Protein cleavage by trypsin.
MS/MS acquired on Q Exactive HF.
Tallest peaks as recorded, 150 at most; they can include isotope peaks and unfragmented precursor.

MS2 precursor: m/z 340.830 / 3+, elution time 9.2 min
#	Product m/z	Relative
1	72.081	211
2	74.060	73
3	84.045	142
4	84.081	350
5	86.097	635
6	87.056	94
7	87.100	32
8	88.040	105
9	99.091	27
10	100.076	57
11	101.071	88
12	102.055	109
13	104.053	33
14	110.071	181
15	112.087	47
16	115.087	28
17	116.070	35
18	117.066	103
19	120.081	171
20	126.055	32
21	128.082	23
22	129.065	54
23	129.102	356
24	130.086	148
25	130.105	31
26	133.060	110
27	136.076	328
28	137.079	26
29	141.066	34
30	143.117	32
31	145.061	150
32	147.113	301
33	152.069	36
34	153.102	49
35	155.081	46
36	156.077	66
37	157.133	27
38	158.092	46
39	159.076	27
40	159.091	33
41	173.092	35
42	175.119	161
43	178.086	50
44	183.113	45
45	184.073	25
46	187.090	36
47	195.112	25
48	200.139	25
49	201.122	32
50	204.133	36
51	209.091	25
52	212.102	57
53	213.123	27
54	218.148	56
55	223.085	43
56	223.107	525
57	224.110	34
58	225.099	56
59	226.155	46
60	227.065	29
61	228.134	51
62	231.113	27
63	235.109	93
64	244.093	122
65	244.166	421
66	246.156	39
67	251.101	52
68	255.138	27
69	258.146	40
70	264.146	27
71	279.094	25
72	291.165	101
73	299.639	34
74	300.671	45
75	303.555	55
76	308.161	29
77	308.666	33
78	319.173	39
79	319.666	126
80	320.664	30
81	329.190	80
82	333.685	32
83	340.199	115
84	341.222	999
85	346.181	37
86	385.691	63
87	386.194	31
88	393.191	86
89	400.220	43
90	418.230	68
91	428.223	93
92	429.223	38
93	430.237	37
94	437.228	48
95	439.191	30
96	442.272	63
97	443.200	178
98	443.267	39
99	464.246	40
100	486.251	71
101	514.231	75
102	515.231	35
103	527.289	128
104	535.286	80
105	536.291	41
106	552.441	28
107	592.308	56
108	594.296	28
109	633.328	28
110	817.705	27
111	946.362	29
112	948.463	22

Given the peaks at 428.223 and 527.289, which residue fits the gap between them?
The gap amounts to 99.066; the matching residue is valine (V) at residue mass 99.068.

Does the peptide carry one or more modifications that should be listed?
No, none.

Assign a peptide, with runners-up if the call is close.
SYDQVHSGK - 0.99

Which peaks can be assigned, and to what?
immonium V 72.081; y1++ 74.060; immonium Q-NH3 84.045; immonium K-NH3 84.081; immonium D 88.040; immonium Q 101.071; immonium H 110.071; y1-H2O+ 129.102; y1-NH3+ 130.086; y1-H2O+ M+1 130.105; immonium Y 136.076; immonium Y M+1 137.079; y1+ 147.113; y2+ 204.133; a2+ 223.107; a2+ M+1 224.110; b2+ 251.101; y5++ 264.146; y3+ 291.165; y6-H2O++ 319.173; y6-NH3++ 319.666; y7++ 385.691; y7++ M+1 386.194; y4+ 428.223; y4+ M+1 429.223; y5+ 527.289